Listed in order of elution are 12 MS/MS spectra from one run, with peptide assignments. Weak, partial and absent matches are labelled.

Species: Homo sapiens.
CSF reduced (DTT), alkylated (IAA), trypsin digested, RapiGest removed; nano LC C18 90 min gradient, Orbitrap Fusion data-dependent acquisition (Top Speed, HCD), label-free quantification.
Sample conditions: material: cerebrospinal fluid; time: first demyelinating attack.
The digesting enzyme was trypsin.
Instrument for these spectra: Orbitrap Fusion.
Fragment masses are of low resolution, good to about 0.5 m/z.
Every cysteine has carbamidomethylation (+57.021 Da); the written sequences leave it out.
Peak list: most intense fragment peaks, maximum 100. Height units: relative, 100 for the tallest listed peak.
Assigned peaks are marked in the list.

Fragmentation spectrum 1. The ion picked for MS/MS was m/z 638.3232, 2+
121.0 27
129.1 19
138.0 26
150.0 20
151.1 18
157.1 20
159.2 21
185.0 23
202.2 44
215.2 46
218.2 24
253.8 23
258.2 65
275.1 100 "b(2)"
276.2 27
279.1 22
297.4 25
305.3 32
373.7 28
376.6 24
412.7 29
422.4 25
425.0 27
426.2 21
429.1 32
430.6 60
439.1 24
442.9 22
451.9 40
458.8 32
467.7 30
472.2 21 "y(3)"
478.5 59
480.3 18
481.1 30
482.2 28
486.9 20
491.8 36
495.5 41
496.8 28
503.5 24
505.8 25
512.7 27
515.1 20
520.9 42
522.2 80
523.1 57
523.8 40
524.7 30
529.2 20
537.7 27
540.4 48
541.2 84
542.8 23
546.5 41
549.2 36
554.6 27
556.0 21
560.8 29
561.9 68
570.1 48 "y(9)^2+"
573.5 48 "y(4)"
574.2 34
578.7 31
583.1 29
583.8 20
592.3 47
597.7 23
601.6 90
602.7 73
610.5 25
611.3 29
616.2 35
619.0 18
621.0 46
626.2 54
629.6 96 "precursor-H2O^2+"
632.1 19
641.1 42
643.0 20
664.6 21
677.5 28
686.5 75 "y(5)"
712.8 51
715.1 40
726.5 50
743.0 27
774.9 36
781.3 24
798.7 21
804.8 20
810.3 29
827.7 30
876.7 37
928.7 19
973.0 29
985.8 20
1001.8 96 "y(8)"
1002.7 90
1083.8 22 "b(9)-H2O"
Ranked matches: {"HHTTLITCHR": "high"}
Molecular formula: C53H86N20O15S
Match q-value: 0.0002
Source protein: Transmembrane protein 132A (TMEM132A, Q24JP5)
Neutral mass: 1274.632 Da
Residues the ladder does not order: T3-L5, C8-R10

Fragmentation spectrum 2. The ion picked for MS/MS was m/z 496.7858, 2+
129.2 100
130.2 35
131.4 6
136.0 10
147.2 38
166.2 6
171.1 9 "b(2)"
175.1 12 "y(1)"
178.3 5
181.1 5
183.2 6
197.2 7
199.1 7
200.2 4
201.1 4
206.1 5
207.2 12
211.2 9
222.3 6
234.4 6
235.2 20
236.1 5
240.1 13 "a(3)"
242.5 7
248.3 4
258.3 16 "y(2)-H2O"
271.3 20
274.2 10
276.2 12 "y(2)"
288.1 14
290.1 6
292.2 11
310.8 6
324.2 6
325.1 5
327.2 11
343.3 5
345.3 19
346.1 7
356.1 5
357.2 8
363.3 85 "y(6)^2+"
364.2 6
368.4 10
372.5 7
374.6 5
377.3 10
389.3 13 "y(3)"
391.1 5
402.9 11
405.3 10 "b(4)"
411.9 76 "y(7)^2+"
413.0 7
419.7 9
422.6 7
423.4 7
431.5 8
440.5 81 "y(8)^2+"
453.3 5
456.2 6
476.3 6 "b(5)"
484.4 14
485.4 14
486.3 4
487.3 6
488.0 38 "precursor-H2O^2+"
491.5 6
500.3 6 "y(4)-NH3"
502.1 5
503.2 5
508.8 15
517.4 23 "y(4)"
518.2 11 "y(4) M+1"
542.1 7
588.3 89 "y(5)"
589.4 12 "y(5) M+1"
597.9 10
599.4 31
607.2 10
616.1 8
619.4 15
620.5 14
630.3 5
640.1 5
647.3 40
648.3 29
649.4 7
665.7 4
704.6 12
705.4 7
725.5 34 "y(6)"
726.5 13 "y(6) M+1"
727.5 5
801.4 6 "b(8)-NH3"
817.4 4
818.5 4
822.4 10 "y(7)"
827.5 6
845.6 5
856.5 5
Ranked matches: {"LGPHAQLTR": "very high"}
Molecular formula: C43H73N15O12
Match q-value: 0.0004
Source protein: VPS10 domain-containing receptor SorCS2 (SORCS2, Q96PQ0)
Neutral mass: 991.557 Da
Residues the ladder does not order: none

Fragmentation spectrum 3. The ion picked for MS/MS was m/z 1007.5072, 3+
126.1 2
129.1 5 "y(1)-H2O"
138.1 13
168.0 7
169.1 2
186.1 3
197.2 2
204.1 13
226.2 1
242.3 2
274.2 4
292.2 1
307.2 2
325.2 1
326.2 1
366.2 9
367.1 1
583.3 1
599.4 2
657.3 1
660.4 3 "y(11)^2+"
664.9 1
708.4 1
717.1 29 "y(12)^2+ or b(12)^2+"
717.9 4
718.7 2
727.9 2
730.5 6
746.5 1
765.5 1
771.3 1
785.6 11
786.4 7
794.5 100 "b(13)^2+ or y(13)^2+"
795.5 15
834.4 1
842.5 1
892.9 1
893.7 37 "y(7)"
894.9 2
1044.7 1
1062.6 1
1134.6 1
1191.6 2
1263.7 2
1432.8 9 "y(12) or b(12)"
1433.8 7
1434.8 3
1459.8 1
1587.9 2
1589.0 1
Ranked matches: {"CRQALM(ox)EEQVNGRLQGQLNEIYNLK": "high"}
Molecular formula: C126H210N40O42S2
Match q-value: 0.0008
Source protein: Testis-specific protein TEX28 (TEX28, O15482)
Neutral mass: 3019.500 Da
Residues the ladder does not order: C1-L14, Q15-L18, N19-K25

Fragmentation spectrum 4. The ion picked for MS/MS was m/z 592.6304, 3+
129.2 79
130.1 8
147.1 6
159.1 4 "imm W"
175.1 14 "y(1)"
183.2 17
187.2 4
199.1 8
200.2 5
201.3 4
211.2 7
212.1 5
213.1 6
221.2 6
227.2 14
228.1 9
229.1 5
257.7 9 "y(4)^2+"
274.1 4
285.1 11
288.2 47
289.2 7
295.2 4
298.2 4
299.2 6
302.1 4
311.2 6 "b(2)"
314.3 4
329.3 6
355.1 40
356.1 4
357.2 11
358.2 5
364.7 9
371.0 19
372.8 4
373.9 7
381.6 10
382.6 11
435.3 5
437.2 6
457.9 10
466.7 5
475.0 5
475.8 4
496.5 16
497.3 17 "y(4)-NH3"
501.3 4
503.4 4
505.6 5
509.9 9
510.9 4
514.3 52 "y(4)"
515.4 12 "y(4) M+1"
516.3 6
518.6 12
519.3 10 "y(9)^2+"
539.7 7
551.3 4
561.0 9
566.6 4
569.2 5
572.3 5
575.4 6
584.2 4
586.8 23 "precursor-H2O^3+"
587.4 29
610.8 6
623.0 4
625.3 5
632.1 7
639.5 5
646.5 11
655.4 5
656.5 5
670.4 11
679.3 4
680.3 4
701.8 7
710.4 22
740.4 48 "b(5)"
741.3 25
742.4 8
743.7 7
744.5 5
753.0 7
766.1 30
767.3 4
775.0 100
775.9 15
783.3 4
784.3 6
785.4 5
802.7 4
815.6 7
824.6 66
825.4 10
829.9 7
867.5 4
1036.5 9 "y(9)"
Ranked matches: {"YM(ox)DQWVPVINLPER": "high"}
Molecular formula: C81H122N20O23S
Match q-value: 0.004
Source protein: Growth arrest and DNA damage-inducible protein GADD45 alpha (GADD45A, P24522)
Neutral mass: 1774.869 Da
Residues the ladder does not order: Y1-M2, D3-W5, V6-N10, L11-E13

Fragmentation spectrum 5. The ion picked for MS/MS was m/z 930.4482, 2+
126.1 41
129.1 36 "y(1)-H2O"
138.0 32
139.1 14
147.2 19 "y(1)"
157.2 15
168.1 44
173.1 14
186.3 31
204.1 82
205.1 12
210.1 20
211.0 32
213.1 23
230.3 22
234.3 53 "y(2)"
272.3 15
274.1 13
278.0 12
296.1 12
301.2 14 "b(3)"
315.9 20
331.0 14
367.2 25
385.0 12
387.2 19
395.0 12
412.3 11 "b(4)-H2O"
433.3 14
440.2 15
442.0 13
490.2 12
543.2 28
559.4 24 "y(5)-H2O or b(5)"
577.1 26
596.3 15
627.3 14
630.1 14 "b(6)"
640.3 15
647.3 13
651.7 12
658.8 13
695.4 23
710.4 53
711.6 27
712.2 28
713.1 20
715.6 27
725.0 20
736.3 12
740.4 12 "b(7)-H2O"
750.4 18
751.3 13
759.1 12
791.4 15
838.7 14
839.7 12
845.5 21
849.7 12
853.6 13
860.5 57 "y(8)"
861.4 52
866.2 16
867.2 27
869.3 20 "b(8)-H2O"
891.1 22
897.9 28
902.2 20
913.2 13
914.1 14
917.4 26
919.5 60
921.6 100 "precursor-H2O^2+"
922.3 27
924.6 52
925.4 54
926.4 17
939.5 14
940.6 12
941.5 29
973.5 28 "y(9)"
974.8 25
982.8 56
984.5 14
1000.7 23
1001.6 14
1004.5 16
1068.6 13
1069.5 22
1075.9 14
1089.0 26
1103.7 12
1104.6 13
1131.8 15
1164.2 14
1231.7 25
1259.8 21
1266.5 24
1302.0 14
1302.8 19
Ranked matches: {"ENGEEAKELPGETLESK": "very high"}
Molecular formula: C77H126N20O33
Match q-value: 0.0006
Source protein: Cell growth regulator with EF hand domain protein 1 (CGREF1, Q99674)
Neutral mass: 1858.882 Da
Residues the ladder does not order: E1-G3, E4-A6, K7-E8, P10-E15

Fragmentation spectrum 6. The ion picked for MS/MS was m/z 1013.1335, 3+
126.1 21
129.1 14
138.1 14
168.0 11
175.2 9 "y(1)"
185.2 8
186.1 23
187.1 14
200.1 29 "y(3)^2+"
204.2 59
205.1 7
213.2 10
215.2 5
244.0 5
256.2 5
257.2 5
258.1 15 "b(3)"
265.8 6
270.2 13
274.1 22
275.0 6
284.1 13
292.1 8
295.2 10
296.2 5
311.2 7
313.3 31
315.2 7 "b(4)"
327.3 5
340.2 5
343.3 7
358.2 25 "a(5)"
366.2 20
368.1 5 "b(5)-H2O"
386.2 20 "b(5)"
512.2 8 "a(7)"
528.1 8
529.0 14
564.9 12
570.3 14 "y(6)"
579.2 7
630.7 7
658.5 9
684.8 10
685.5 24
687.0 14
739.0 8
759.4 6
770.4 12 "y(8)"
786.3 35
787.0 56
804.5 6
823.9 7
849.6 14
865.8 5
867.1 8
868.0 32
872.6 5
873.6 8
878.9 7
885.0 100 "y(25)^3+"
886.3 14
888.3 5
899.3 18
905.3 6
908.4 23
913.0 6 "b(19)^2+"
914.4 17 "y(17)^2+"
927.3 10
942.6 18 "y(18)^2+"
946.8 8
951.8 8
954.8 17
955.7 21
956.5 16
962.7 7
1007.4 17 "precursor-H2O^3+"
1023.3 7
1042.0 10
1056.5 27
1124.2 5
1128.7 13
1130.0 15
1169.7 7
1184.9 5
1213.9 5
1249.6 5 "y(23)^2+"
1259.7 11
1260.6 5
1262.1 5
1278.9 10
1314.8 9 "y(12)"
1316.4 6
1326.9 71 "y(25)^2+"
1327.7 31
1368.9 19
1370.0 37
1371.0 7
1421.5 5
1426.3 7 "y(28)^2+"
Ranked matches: {"GEAGAPGEEDIQGPTKADTEKWAEGGGHSR": "very high"}
Molecular formula: C126H193N39O49
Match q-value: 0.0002
Source protein: Secretogranin-1 (CHGB, P05060)
Neutral mass: 3036.379 Da
Residues the ladder does not order: G1-E2, P6-G7, E8-Q12, P14-D18, E20-W22, A23-E24, H28-S29

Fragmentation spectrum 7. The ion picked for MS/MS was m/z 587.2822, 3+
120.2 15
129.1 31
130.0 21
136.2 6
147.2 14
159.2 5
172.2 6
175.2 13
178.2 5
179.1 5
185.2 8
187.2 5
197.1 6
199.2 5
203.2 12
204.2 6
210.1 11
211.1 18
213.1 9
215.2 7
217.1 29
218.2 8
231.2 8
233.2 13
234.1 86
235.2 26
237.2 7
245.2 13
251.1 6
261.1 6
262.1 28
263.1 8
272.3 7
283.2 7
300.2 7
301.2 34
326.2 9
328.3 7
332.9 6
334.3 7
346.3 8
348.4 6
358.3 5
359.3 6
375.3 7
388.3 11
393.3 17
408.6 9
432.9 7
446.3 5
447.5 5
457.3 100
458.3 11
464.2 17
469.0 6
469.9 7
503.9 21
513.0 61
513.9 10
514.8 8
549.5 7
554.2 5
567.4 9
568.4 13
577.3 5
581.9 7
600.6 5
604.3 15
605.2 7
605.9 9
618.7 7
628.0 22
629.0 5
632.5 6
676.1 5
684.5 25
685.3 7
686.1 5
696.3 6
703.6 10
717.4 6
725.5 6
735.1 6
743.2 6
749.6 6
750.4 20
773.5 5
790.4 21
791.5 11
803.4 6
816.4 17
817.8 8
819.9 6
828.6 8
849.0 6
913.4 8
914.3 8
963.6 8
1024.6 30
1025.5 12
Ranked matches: no confident match
Neutral mass: 1758.825 Da

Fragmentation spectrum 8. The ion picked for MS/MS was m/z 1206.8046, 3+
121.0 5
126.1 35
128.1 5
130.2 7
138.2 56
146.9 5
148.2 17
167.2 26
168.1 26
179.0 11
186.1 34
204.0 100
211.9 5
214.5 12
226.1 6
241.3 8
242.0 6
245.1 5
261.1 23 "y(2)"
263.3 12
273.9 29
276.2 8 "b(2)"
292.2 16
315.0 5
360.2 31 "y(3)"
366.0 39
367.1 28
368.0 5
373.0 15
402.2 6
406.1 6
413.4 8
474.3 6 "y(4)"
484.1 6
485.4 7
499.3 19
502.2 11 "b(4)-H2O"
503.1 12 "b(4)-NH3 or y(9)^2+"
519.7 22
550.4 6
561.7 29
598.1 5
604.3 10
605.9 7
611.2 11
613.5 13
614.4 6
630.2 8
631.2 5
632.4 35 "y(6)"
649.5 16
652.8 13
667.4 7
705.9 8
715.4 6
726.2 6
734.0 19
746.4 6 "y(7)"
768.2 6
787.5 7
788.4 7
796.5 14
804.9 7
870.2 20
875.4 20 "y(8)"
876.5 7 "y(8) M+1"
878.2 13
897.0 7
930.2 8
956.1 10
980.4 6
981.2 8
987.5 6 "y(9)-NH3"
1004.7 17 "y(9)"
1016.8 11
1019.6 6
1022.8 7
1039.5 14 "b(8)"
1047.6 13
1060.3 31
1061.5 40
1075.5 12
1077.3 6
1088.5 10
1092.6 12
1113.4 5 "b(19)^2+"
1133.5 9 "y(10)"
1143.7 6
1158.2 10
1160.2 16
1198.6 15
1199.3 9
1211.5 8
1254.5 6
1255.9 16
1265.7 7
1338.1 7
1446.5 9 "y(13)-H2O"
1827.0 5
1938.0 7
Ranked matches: {"M(ox)QEDEFDQGNQEQEDNSNAEMEEENASNVNK": "very high"}
Molecular formula: C140H212N42O67S2
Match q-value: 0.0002
Source protein: SPARC-like protein 1 (SPARCL1, Q14515)
Neutral mass: 3617.392 Da
Residues the ladder does not order: M1-Q2, E3-Q8, G9-A19, E20-M21, A26-S27, N30-K31

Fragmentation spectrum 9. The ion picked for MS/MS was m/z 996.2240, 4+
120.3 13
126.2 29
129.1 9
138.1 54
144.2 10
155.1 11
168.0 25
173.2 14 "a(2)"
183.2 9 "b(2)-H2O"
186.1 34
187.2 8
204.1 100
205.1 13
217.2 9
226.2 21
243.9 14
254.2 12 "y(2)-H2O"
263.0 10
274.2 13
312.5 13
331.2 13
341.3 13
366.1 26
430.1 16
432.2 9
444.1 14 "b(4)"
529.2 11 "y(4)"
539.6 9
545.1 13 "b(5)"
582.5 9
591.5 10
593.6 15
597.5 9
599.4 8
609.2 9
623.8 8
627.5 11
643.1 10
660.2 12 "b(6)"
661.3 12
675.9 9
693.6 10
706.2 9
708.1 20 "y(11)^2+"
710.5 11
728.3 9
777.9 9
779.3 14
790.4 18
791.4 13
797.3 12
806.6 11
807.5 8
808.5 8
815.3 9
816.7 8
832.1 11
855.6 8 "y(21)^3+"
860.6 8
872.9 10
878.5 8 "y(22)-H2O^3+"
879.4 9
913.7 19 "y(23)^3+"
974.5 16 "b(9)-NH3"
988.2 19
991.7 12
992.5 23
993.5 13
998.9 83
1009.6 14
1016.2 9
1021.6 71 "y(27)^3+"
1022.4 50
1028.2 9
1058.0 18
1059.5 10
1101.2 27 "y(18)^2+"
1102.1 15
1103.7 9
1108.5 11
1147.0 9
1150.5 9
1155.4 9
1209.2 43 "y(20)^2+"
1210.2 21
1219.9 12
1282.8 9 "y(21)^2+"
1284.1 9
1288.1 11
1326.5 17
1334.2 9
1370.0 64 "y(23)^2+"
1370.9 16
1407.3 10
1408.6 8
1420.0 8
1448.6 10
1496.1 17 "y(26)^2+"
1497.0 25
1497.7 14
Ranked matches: {"LSENTDFLAPGVSSFTDSNQQESITKREENQEQPR": "very high"}
Molecular formula: C166H261N49O65
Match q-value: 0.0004
Source protein: SPARC-like protein 1 (SPARCL1, Q14515)
Neutral mass: 3980.867 Da
Residues the ladder does not order: L1-N4, F7-L8, P10-V12, T16-D17, S18-I24, T25-Q31, E32-R35

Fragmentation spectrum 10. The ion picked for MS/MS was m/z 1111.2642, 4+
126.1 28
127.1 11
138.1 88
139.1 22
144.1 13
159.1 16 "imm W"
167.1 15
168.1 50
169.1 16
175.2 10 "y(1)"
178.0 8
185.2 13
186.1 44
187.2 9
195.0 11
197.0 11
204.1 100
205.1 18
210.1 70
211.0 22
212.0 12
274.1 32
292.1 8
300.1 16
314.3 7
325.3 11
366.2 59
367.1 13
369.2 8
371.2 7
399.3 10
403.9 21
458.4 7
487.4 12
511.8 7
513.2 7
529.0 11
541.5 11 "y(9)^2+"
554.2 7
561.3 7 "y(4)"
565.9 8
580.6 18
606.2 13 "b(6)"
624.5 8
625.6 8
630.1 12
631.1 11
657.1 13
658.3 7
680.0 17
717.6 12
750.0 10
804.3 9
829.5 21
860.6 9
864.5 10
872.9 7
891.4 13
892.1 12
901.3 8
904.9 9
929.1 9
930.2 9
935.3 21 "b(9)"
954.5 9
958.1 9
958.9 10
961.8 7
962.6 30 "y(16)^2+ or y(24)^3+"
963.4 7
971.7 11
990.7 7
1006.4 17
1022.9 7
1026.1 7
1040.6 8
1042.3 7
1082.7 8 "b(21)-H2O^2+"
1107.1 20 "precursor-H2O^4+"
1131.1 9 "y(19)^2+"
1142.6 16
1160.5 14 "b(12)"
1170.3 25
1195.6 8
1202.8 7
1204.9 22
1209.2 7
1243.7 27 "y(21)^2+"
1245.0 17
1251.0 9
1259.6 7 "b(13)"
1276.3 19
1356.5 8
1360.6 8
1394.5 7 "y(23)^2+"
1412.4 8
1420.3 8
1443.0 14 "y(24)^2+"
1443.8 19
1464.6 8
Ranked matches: {"AMCGGELSEPAGVVLSPDWPQSYSPGQDCVWGVHVQEEKR": "high"}
Molecular formula: C192H289N53O63S3
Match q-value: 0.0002
Source protein: Seizure 6-like protein 2 (SEZ6L2, Q6UXD5)
Neutral mass: 4441.028 Da
Residues the ladder does not order: A1-E6, L7-E9, P10-G12, V14-S16, D18-W19, P20-Q21, S22-W31, G32-Q36, E37-K39

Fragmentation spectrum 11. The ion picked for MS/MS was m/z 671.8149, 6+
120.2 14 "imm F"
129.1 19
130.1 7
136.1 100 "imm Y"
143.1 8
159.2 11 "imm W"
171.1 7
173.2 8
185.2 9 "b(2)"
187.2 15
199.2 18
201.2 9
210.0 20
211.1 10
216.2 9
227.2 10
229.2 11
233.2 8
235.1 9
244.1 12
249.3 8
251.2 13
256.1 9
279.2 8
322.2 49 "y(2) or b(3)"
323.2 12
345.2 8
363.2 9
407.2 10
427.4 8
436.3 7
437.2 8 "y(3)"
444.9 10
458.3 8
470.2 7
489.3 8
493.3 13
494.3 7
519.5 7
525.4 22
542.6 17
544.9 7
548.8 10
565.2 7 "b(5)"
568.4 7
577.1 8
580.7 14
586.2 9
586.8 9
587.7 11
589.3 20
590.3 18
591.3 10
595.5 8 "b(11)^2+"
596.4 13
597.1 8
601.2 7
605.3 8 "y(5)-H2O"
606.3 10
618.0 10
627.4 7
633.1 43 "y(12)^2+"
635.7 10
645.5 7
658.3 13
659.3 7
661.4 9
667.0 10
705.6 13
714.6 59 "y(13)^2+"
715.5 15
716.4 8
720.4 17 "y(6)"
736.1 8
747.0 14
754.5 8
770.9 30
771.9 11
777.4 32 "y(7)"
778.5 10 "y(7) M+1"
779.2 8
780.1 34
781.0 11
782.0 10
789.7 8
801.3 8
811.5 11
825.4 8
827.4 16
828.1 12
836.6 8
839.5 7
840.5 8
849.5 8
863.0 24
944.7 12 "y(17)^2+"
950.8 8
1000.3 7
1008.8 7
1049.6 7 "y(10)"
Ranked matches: {"SPHWGSTYSVSVVETDYDQYALLYSQGSKGPGEDFR": "high"}
Molecular formula: C180H257N45O61
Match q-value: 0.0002
Source protein: Prostaglandin-H2 D-isomerase (PTGDS, P41222)
Neutral mass: 4024.846 Da
Residues the ladder does not order: S1-P2, H3-G5, S6-S11, V12-Q19, Y20-L23, S25-Q26, G27-K29, P31-E33, D34-R36

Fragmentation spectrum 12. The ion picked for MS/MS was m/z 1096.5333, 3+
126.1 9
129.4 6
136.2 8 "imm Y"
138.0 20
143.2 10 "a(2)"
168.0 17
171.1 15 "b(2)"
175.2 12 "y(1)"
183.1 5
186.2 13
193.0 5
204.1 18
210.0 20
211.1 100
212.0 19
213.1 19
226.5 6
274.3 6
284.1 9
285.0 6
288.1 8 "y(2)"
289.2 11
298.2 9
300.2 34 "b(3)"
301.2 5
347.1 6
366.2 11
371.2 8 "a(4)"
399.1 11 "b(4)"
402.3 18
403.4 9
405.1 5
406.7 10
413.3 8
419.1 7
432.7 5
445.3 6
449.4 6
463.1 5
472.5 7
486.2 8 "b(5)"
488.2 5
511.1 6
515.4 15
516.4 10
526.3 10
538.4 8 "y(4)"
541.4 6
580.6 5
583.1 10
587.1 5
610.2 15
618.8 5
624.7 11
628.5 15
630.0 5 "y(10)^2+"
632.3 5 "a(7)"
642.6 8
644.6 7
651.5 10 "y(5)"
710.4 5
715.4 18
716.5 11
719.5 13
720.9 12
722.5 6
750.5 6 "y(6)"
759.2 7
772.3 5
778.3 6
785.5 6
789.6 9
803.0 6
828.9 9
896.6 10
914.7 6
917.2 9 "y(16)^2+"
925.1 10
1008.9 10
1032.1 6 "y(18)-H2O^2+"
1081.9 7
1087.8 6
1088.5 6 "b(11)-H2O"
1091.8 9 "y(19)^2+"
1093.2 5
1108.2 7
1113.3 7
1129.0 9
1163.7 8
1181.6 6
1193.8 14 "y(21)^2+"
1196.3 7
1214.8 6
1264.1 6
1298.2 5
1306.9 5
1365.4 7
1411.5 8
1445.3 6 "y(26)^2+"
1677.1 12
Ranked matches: {"GIEVSSSELGM(ox)TFTGVDTMASYEEVLHLLR": "moderate", "GIEVSSSELGMTFTGVDTM(ox)ASYEEVLHLLR": "very low"}
Source protein: Calsyntenin-1 (CLSTN1, O94985)
Neutral mass: 3286.578 Da